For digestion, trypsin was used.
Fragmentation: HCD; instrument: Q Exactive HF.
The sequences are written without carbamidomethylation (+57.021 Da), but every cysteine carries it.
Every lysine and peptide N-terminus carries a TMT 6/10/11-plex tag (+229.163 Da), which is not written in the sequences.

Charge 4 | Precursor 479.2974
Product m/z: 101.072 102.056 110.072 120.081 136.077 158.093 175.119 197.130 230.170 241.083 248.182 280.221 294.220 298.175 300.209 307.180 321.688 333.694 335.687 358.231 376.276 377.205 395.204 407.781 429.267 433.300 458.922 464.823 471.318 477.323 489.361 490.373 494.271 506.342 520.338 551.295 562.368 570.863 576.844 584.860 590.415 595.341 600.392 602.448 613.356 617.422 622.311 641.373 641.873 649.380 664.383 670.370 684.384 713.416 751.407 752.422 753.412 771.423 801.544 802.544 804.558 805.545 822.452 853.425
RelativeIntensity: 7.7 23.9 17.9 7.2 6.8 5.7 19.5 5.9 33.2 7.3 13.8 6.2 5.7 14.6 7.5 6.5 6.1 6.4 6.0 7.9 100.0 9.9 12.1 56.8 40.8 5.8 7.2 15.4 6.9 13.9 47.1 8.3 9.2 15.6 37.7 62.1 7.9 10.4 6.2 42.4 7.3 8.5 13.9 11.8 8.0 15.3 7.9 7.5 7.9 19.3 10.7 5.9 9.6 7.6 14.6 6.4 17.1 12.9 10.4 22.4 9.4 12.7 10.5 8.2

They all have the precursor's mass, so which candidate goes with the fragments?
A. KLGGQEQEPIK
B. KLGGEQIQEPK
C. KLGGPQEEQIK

C, sequence KLGGPQEEQIK. Counting the matched b and y ions gives 7 for A, 4 for B and 10 for C.

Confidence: very high
What each peak is:
y1: 376.276
y2: 489.361
y3: 617.422
y10^2: 664.383
b1^2: 294.220
b4^2: 407.781
b6^2: 520.338
b7^2: 584.860
b8^2: 649.380
b9^2: 713.416
y3-17: 600.392
imm(Q): 101.072
imm(E): 102.056
whole tag: 230.170